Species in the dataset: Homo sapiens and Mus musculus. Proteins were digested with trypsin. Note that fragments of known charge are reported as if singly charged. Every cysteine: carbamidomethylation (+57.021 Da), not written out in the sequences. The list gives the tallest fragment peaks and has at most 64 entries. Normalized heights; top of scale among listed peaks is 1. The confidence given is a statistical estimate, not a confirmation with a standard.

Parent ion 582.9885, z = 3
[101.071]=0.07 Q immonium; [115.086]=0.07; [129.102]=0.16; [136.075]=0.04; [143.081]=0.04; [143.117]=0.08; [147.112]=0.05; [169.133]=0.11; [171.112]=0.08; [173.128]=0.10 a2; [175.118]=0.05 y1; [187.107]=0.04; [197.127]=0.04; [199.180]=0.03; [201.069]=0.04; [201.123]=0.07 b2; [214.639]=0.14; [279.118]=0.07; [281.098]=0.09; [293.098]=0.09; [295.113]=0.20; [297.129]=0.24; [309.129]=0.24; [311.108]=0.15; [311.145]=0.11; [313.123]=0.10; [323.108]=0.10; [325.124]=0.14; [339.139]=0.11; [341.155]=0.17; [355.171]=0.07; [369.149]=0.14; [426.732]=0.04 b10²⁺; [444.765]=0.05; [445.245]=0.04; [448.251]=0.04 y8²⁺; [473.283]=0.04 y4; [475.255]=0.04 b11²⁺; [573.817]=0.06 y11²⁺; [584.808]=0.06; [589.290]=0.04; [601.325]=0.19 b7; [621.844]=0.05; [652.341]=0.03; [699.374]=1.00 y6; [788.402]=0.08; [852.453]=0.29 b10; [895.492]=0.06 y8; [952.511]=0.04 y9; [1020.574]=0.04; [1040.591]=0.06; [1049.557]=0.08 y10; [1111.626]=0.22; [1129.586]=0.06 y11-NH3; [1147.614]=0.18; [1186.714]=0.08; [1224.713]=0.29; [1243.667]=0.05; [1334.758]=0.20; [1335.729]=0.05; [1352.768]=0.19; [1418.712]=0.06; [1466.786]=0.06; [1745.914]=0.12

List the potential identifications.
SLGKGSAPPGPVPEGQIR - confident

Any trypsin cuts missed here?
missed=1; after K4.

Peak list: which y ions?
y1, y4, y6, y8, y9, y10 and y11.